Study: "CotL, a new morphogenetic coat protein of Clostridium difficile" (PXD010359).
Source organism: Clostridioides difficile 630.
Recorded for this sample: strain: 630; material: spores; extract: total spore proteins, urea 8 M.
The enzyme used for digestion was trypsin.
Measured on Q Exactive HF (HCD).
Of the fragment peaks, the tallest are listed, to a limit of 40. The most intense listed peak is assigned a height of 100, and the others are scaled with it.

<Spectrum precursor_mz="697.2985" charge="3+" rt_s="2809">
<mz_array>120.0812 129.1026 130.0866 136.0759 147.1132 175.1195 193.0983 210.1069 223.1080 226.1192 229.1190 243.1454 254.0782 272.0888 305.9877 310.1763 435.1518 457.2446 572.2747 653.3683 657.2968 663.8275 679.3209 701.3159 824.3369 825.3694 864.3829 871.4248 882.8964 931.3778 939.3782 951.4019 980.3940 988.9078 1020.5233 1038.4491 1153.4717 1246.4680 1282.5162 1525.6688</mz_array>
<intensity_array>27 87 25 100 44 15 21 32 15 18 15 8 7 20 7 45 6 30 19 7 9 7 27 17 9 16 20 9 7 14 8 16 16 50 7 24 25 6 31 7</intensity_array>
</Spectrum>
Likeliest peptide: INSSYDKEDSSYEDFYK 99%
Modifications: none; Theoretical neutral mass: 2088.8800 Da; Mass error: -3.0 ppm; Intensity explained: 66%; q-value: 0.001; From protein: Peroxiredoxin (KRQ00_002761, A0A9P3YRG5); Position in protein: 311-327; Taxon: Clostridioides difficile; Stretches of unproven order: N2-K7
Identified fragments: 147.1132 = y1; 310.1763 = y2; 457.2446 = y3; 572.2747 = y4; 701.3159 = y5; 864.3829 = y6; 951.4019 = y7; 1038.4491 = y8; 1153.4717 = y9; 1282.5162 = y10; 988.9078 = y16^2; 129.1026 = y1-H2O; 130.0866 = y1-NH3; 980.3940 = y16-NH3^2; 120.0812 = F immonium; 136.0759 = Y immonium